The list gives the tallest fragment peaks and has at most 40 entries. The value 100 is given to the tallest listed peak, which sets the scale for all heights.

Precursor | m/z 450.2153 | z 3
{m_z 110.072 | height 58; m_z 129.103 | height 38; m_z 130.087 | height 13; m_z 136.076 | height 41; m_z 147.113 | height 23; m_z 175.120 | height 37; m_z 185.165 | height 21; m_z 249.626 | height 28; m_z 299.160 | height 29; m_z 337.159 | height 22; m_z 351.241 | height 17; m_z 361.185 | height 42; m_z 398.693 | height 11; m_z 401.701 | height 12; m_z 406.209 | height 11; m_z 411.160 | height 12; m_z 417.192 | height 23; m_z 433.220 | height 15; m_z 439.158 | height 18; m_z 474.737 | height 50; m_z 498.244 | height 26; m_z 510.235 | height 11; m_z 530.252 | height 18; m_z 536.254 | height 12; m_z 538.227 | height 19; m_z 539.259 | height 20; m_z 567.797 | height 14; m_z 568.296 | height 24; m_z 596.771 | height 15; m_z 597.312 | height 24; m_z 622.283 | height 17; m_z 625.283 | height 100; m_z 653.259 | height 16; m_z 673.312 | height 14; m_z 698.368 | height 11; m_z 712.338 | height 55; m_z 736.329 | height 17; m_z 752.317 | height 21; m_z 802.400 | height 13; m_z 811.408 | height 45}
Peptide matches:
1) VGDEHVDVHGER, almost certain
PTMs: none | Chemical formula: C55H85N19O21 | Mass error: +5.4 ppm | Intensity explained: 68% | Bond coverage: 10 of 11 | From protein: Mercuric reductase, putative (DVU_1037, Q72D92) | Position in protein: 251-262 | Taxon: Nitratidesulfovibrio vulgaris | Neutral mass: 1347.624 Da
Peak annotations: y1 at 175.120 | y3 at 361.185 | y4 at 498.244 | y4++ at 249.626 | y5 at 597.312 | y5++ at 299.160 | y6 at 712.338 | y7 at 811.408 | y7++ at 406.209 | y8++ at 474.737 | y9++ at 539.259 | y10++ at 596.771 | y11++ at 625.283 | b5 at 538.227 | b7 at 752.317 | y9-H2O++ at 530.252 | b8-H2O++ at 417.192 | a2 at 129.103 | a5 at 510.235 | internal-GDEH at 439.158 | imm H at 110.072

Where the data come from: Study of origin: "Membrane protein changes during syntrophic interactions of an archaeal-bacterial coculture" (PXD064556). Organisms in this study: Nitratidesulfovibrio vulgaris str. Hildenborough and Methanococcus maripaludis S2. Sample details: material: whole cells; medium: CCMA medium, anaerobic, 37 °C; time: stationary phase. Protease used: trypsin. Note that the data were acquired on Orbitrap Exploris 480 with HCD fragmentation.